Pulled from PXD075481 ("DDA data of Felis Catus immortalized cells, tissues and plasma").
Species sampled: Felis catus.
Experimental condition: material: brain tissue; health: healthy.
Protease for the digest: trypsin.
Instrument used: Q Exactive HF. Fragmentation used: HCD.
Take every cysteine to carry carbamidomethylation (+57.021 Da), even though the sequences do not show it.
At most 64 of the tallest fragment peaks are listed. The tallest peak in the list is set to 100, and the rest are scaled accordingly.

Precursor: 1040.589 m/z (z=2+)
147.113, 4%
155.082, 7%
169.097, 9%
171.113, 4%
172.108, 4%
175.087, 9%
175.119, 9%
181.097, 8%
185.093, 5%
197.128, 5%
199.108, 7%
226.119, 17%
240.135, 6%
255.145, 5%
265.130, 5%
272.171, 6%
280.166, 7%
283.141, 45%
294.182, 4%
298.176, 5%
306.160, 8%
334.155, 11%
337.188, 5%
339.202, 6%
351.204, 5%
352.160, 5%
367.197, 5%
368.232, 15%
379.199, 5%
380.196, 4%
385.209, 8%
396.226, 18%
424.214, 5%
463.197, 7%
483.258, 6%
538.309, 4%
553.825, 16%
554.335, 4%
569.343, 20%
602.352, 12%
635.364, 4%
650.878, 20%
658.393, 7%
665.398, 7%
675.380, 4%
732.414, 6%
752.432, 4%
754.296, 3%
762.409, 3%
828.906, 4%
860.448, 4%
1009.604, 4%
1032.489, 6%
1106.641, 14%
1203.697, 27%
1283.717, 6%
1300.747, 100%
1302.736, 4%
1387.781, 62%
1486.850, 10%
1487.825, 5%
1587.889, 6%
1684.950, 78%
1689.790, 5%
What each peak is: y1+ at 175.119, y2+ at 272.171, y5+ at 569.343, y10+ at 1106.641, y10++ at 553.825, y11+ at 1203.697, y11++ at 602.352, y12+ at 1300.747, y12++ at 650.878, y13+ at 1387.781, y14+ at 1486.850, y15+ at 1587.889, y16+ at 1684.950, b2+ at 155.082, b3+ at 283.141, b4+ at 396.226, y6-NH3+ at 665.398, y12-NH3+ at 1283.717, b3-H2O+ at 265.130, b4-NH3+ at 379.199, b7-H2O+ at 675.380, b9-NH3+ at 860.448, a3+ at 255.145, a4+ at 368.232, internal PT-CO at 171.113, internal PT-H2O at 181.097, internal SP at 185.093, internal PV at 197.128, internal PT at 199.108, internal PQ at 226.119, internal PTV-H2O at 280.166, internal PPV at 294.182, internal PTV at 298.176, internal PQL at 339.202, internal PTVS at 385.209, internal PPVMI at 538.309, internal PPPVMI at 635.364
Assignment: GPQLPTVSPPPPVMIPTVPR - very strong, 99%
Modified residues: none
Formula: C96H158N24O25S
Share of listed intensity explained: 80%
Bonds covered: 12 of 19
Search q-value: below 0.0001
From protein: Microtubule associated protein 6 (MAP6, A0ABI7ZTN6)
Position in protein: 743-762
Neutral mass: 2079.163 Da